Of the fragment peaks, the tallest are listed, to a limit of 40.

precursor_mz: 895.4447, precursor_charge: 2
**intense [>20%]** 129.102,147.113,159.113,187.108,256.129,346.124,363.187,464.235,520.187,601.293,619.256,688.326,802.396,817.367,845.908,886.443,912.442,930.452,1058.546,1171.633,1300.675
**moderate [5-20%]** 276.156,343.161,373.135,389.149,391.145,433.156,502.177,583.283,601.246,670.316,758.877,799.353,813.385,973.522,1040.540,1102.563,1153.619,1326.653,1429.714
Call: VSSSEELKLESHTSEK (prob. 0.99)
Modifications: none | Precursor mass error: +0.4 ppm | Bonds covered: 15 of 15 | Protein match: E3 ISG15--protein ligase HERC5 (HERC5, Q9UII4) | Position in protein: 344-359 | Species: Homo sapiens | Order not shown by the fragments: none
Marked peaks:
- y1-H2O, 129.102
- y1, 147.113
- a2, 159.113
- b2, 187.108
- b3-H2O, 256.129
- y2, 276.156
- b4-H2O, 343.161
- SEE internal, 346.124
- y3, 363.187
- SSSE internal, 391.145
- SSEE internal, 433.156
- y4, 464.235
- y5-H2O, 583.283
- b6-H2O, 601.246
- y5, 601.293
- b6, 619.256
- y6-H2O, 670.316
- y6, 688.326
- y13²⁺, 758.877
- y7-H2O, 799.353
- y14²⁺, 802.396
- b15-H2O²⁺, 813.385
- y7, 817.367
- y15²⁺, 845.908
- prec-H2O²⁺, 886.443
- y8-H2O, 912.442
- y8, 930.452
- b9, 973.522
- y9-H2O, 1040.540
- y9, 1058.546
- b10, 1102.563
- y10-H2O, 1153.619
- y10, 1171.633
- y11, 1300.675
- b12, 1326.653
- y12, 1429.714

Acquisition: Biological source: Homo sapiens. Proteins were proteolysed with trypsin. Method used for fragmentation: HCD.